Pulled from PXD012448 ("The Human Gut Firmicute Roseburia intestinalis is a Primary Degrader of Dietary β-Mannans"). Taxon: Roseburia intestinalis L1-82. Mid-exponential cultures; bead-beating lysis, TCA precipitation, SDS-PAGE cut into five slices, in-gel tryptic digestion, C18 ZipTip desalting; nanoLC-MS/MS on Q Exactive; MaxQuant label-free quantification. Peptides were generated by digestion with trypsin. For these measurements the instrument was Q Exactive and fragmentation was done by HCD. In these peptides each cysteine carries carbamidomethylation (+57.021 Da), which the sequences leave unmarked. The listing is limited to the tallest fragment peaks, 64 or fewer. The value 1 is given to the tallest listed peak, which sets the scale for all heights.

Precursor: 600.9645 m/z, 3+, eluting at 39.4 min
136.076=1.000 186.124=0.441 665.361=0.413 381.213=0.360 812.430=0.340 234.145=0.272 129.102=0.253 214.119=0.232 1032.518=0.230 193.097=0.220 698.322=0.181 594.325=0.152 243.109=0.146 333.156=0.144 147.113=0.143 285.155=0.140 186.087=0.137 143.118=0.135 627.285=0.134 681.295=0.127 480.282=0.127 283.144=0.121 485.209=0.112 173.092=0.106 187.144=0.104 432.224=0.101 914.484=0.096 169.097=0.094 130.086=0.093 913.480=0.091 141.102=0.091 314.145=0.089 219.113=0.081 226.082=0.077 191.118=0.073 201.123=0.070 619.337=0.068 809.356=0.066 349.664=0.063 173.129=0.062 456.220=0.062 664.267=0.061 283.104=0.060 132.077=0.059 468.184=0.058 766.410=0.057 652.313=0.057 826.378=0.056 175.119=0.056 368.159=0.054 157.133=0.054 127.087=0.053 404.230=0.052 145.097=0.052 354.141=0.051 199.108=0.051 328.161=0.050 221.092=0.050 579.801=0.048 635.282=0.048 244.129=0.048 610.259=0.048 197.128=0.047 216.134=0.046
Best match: NVNQGNAAGYFANVFSK - 0.99
Intensity explained: 73% | Cleavages seen: 14 of 16 | Residues the ladder does not order: N1-V2, G5-N6
Assigned peaks:
ion	m/z
y1	147.113
y2	234.145
y3	381.213
y4	480.282
y5	594.325
y6	665.361
y7	812.430
y9	1032.518
b2	214.119
b3	328.161
b4	456.220
b6	627.285
b7	698.322
b9	826.378
y1-H2O	129.102
y1-NH3	130.086
y2-H2O	216.134
b6-NH3	610.259
b7-NH3	681.295
b9-NH3	809.356
a2	186.124
internal QG	186.087
internal FA-CO	191.118
internal GY-CO	193.097
internal FA	219.113
internal GY	221.092
internal NQ	243.109
internal ANV	285.155
internal GNAA	314.145
internal FAN	333.156
internal GYF	368.159
internal FANV	432.224
Y immonium	136.076